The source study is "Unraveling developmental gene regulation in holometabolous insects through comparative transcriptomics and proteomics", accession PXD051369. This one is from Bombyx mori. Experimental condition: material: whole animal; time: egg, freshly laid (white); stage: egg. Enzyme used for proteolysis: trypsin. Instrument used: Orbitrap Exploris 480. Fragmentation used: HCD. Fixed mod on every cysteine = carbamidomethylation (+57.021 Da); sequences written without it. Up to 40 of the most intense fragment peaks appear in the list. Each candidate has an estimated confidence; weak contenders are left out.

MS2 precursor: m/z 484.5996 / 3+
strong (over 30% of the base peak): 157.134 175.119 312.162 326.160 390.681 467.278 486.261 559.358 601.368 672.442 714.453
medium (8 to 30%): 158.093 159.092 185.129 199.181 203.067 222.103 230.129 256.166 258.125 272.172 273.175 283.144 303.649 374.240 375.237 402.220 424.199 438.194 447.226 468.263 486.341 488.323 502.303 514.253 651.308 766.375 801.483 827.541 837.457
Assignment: RGNWHELAILSR 99%
PTMs: none | Monoisotopic mass: 1450.7793 Da | Backbone bonds with an ion: 7 of 11 | Order not shown by the fragments: R1-W4, L10-S11
What each peak is: 158.093 (y1-NH3) | 159.092 (imm. W) | 175.119 (y1) | 326.160 (b5 2+) | 375.237 (y3) | 390.681 (b6 2+) | 447.226 (b7 2+) | 486.261 (a4) | 488.323 (y4) | 514.253 (b4) | 559.358 (y5) | 651.308 (b5) | 672.442 (y6) | 801.483 (y7)